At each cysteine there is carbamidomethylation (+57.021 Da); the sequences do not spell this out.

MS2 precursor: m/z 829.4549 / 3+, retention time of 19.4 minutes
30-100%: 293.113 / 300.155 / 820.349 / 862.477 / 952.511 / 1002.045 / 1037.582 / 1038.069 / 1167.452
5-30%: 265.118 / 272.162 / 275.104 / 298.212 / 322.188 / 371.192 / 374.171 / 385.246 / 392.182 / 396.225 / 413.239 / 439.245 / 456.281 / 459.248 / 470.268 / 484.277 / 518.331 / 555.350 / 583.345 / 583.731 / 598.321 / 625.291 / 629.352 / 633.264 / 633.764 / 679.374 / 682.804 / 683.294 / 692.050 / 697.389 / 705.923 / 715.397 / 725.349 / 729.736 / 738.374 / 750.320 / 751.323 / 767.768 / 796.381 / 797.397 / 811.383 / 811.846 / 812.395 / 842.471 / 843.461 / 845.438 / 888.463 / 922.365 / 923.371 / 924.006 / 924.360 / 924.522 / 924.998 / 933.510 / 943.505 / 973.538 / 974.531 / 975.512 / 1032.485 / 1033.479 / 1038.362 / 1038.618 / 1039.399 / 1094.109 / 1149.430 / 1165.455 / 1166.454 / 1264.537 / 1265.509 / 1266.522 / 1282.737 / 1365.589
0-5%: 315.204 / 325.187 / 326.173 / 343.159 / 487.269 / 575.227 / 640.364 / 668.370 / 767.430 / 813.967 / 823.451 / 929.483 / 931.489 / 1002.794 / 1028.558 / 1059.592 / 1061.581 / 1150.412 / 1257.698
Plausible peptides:
1) GEIIAVGYGSEKPLVKPDDTAAKK (prob. 0.99)
Formula: C111H184N28O36 | Explained intensity: 33% | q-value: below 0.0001 | Organism: Myxococcus xanthus | Measured neutral mass: 2485.343 Da | Order not shown by the fragments: G1-E2, S10-E11, P13-V15, P17-D19, T20-K24
Peak labels: 272.162 -> a3 | 298.212 -> int(IIA) | 300.155 -> b3 | 385.246 -> a4 | 413.239 -> b4 | 456.281 -> a5 | 484.277 -> b5 | 487.269 -> y9²⁺ | 518.331 -> y5 | 555.350 -> a6 | 583.345 -> b6 | 640.364 -> b7 | 705.923 -> y13²⁺ | 729.736 -> y21³⁺ | 767.430 -> y22³⁺ | 767.768 -> y22³⁺+i | 813.967 -> y15²⁺ | 823.451 -> prec-H2O³⁺ | 842.471 -> y16²⁺ | 845.438 -> y8 | 924.006 -> y17²⁺ | 929.483 -> b10-H2O | 943.505 -> y18-H2O²⁺ | 952.511 -> y18²⁺ | 973.538 -> y9 | 1002.045 -> y19²⁺ | 1028.558 -> y20-H2O²⁺ | 1094.109 -> y21²⁺ | 1282.737 -> y12

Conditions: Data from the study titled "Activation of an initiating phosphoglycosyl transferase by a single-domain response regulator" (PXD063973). The sample under study is from Myxococcus xanthus DK 1622. Recorded for this sample: strain: DK1622 background; material: cells. Digested with trypsin. Fragmentation by HCD; spectra measured on Orbitrap Exploris 480.